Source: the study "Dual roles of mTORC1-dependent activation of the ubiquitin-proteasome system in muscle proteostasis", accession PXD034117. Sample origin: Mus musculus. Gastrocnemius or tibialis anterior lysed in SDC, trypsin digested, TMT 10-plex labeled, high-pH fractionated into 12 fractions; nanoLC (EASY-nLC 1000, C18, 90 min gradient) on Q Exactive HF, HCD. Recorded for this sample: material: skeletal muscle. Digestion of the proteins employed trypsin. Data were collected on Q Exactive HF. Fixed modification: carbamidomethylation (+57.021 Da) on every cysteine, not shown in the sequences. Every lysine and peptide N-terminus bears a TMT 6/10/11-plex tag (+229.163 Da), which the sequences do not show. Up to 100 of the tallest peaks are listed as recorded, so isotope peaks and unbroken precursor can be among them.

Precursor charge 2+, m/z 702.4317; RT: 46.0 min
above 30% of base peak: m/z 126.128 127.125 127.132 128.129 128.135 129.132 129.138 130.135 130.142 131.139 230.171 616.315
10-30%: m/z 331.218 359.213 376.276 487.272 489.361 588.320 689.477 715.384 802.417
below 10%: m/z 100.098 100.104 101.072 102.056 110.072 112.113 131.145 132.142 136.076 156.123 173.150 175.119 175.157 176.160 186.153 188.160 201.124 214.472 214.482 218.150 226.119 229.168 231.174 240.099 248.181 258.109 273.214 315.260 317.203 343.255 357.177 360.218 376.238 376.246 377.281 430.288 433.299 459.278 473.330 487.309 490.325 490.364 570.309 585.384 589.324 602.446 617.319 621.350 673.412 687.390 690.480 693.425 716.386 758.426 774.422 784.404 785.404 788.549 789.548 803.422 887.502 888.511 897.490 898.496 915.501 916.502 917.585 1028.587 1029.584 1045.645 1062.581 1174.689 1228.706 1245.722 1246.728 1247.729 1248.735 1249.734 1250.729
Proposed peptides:
* EQEVSILK | 99%
Mass error: +3.6 ppm
Matched intensity: 89%
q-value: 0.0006
Protein match: Myosin-9 (Myh9, Q8VDD5)
Neutral mass: 1402.849 Da
Residues the ladder does not order: none
Peak identities: [(101.072, "imm Q"), (102.056, "imm E"), (126.128, "reporter ion"), (127.125, "reporter ion"), (127.132, "reporter ion"), (128.129, "reporter ion"), (128.135, "reporter ion"), (129.132, "reporter ion"), (129.138, "reporter ion"), (130.135, "reporter ion"), (130.142, "reporter ion"), (131.139, "reporter ion"), (131.145, "reporter ion"), (132.142, "reporter ion iso1"), (201.124, "SI internal"), (230.171, "cleaved tag"), (231.174, "cleaved tag iso1"), (240.099, "QE-H2O internal"), (258.109, "QE internal"), (331.218, "a1"), (357.177, "QEV internal"), (359.213, "b1"), (360.218, "b1 iso1"), (376.276, "y1"), (377.281, "y1 iso1"), (459.278, "a2"), (487.272, "b2"), (489.361, "y2"), (490.364, "y2 iso1"), (588.320, "a3"), (589.324, "a3 iso1"), (602.446, "y3"), (616.315, "b3"), (617.319, "b3 iso1"), (687.390, "a4"), (689.477, "y4"), (690.480, "y4 iso1"), (693.425, "prec-H2O²⁺"), (715.384, "b4"), (716.386, "b4 iso1"), (774.422, "a5"), (784.404, "b5-H2O"), (785.404, "b5-H2O iso1"), (788.549, "y5"), (789.548, "y5 iso1"), (802.417, "b5"), (803.422, "b5 iso1"), (887.502, "a6"), (888.511, "a6 iso1"), (897.490, "b6-H2O"), (898.496, "b6-H2O iso1"), (915.501, "b6"), (916.502, "b6 iso1"), (917.585, "y6"), (1028.587, "b7"), (1029.584, "b7 iso1"), (1045.645, "y7")]